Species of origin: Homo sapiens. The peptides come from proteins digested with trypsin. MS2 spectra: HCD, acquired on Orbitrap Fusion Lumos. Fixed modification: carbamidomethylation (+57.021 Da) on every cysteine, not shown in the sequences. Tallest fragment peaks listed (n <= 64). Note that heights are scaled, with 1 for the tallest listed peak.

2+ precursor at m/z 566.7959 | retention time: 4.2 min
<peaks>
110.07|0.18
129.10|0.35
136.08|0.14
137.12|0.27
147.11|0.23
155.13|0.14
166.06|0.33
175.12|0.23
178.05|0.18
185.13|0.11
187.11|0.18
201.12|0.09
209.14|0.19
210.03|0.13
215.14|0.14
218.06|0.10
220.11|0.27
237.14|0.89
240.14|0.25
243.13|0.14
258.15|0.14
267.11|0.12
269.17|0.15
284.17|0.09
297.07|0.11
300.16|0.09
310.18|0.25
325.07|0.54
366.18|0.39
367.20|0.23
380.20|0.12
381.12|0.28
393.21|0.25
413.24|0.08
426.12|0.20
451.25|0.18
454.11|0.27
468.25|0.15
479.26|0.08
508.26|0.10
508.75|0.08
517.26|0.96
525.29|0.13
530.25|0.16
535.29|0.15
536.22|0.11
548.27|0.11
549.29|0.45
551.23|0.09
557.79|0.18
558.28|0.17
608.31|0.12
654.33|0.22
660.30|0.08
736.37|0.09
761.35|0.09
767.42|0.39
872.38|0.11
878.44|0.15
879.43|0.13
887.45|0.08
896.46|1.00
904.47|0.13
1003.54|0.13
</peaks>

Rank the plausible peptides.
VHELEQQNK[+8.0142]
Estimated confidence: 0.99

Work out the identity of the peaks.
y1 +K[+8.0142] (155.13) | y2 +N (269.17) | y4 +QQ (525.29) | y5 +E (654.33) | y6 +L (767.42) | y7 +E (896.46) | y8++ +H (517.26) | b2 +VH (237.14) | b3 +E (366.18) | b4 +L (479.26) | b4++ (240.14) | b5 +E (608.31) | b6 +Q (736.37) | y1-H2O (137.12) | y3-NH3 (380.20) | y4-NH3 (508.26) | y7-H2O (878.44) | y7-NH3 (879.43) | y8-NH3++ (508.75) | a2 (209.14) | parent-H2O++ (557.79) | int(EL-CO) (215.14) | int(EL) (243.13) | int(HE) (267.11) | immonium H (110.07)

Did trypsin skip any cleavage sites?
No, none.

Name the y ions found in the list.
y1, y2, y4, y5, y6, y7 and y8.